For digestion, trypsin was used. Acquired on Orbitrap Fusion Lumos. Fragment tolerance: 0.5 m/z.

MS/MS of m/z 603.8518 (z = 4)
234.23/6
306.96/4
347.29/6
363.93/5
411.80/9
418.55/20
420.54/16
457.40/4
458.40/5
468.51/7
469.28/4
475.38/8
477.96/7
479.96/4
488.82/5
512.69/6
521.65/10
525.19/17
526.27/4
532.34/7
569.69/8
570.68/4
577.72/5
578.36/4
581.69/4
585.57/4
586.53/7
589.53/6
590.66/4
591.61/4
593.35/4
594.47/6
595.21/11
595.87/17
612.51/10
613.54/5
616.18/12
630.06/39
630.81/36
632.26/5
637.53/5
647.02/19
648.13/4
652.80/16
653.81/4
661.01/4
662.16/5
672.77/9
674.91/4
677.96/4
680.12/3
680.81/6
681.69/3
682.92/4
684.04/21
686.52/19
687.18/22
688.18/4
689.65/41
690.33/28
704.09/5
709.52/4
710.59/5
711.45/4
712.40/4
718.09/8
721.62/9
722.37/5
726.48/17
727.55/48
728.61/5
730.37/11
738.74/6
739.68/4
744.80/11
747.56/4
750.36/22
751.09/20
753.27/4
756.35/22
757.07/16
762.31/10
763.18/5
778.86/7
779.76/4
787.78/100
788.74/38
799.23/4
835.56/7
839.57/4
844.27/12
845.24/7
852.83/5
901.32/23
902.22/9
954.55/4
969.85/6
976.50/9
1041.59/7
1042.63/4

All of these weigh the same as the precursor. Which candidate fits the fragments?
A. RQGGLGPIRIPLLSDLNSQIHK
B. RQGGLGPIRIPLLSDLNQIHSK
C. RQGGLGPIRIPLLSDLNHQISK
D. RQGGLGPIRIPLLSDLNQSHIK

Choice C (RQGGLGPIRIPLLSDLNHQISK). b and y ions matched: 28 for A, 29 for B, 33 for C and 28 for D.

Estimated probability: 99%
Peak assignments: 234.23 is y2; 347.29 is y3; 420.54 is b12(3+) or y7(2+); 475.38 is y4; 612.51 is y5; 613.54 is y5+i; 630.06 is b12(2+); 647.02 is b18(3+); 686.52 is b13(2+); 689.65 is b19(3+); 726.48 is y6; 727.55 is b20(3+); 730.37 is b14(2+) or y13-H2O(2+); 756.35 is b21(3+); 787.78 is b15(2+); 839.57 is y7; 844.27 is b16(2+); 901.32 is b17(2+); 954.55 is y8; 1041.59 is y9; 1042.63 is y9+i